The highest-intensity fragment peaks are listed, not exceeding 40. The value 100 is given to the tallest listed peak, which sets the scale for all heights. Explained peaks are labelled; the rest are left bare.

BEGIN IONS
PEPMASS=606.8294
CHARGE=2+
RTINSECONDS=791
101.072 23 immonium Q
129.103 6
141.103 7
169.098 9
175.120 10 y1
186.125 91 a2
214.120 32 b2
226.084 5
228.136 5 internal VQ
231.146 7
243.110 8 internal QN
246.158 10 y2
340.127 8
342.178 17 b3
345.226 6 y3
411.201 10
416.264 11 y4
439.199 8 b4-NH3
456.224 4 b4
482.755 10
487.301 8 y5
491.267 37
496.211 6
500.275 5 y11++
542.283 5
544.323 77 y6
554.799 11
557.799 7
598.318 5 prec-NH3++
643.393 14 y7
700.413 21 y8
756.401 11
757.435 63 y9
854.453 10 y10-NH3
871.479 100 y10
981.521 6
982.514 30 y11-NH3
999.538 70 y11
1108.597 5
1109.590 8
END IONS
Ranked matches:
1. NVQNGGVGAAVAR	99%
Modified residues: none | Chemical formula: C49H85N19O17 | Monoisotopic mass: 1211.6371 Da | Cleavages seen: 11 of 12 | Source protein: Glycosyltransferase family 2 protein (C3Y92_20005, A0A4P6HQZ3) | Observed mass: 1211.644 Da | Order not fixed by the main ion series: N1-V2

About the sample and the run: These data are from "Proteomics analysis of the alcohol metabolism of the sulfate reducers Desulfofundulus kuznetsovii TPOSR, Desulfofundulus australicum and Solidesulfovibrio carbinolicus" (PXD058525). Proteins were subjected to digestion with trypsin. Run on Orbitrap Exploris 480, fragmented with HCD.